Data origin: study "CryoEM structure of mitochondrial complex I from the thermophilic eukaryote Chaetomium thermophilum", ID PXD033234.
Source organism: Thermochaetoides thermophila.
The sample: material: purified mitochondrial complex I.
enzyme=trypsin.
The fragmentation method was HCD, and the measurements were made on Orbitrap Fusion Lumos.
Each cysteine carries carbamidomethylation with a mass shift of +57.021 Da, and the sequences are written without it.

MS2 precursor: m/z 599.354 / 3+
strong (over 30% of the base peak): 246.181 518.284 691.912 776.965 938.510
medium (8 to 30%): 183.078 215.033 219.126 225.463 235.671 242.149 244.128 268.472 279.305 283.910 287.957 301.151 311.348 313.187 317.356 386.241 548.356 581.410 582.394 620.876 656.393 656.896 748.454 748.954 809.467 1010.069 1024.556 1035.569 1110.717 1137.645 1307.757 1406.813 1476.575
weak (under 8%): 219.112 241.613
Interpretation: SGVGIAAMGVLRPDLIVK
Reliability: probable, 90%
Other possibilities: none in contention
PTMs: none; Matched intensity: 49%; Bonds covered: 6 of 17; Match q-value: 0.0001; Taxon: Chaetomium thermophilum; Residues whose order the peaks leave open: S1-V3, M8-I16, V17-K18
Peak labels: 246.181 = y2, 620.876 = y11(2+), 656.393 = y12(2+), 691.912 = y13(2+), 748.454 = y14(2+), 776.965 = y15(2+), 244.128 = b3, 301.151 = b4, 938.510 = b11-18, 242.149 = int. GIA, 313.187 = int. GIAA, 656.896 = y12(2+) isotope, 748.954 = y14(2+) isotope